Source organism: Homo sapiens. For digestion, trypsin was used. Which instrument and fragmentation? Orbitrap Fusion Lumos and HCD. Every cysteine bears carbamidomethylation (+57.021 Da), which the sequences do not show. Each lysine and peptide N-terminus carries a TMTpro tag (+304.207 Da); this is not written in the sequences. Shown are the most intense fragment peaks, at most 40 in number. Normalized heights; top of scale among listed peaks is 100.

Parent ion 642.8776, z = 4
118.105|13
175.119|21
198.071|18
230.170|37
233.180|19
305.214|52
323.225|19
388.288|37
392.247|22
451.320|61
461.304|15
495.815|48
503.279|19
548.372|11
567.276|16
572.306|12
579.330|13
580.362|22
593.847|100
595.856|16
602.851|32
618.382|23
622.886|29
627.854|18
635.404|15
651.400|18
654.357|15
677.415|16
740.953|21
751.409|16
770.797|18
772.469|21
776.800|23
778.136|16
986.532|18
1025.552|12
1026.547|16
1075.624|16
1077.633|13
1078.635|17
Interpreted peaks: 451.320 (y1), 305.214 (tag ion), 495.815 (b4-H3PO4++), 618.382 (p-H3PO4++++), 392.247 (b1), 580.362 (y2), 740.953 (y8++), 651.400 (y3), 461.304 (b3++), 635.404 (y6++)
Match: SPKS[Phospho]PNSVKAEK
Estimated confidence: firm
Next best: none in contention
Matched intensity: 32% | Protein: Terminal uridylyltransferase 4 (TUT4, Q5TAX3) | Location: 131-142